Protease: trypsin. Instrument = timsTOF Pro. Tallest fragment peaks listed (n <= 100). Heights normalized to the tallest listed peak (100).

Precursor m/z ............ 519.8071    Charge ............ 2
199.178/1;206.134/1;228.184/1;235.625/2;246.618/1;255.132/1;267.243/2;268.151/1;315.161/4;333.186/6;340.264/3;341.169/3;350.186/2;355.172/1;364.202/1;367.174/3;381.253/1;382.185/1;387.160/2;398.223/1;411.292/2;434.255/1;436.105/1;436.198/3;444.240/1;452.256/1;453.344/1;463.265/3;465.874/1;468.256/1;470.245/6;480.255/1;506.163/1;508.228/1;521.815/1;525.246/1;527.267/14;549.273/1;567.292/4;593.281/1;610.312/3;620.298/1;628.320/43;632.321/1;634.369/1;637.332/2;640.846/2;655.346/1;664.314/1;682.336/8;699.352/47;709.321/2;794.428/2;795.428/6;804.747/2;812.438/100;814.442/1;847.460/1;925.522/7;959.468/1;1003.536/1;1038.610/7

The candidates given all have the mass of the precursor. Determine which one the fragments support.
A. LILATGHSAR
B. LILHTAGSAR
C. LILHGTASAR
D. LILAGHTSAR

Option A. The matched b and y ions number 11 for A, 7 for B, 7 for C and 9 for D.

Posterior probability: 99%
Fragment assignments: y_3 +SAR 333.19, y_4 +H 470.25, y_5 +G 527.27, y_6 +T 628.32, y_7 +A 699.35, y_7^2+ 350.19, y_8 +L 812.44, y_9 +I 925.52, y_9^2+ 463.27, b_3 +LIL 340.26, b_4 +A 411.29, y_5-H2O^2+ 255.13, y_6-H2O 610.31, y_7-NH3 682.34, y_7-H2O^2+ 341.17, y_8-H2O 794.43, a_2 199.18, p 1038.61, int. ATGH 367.17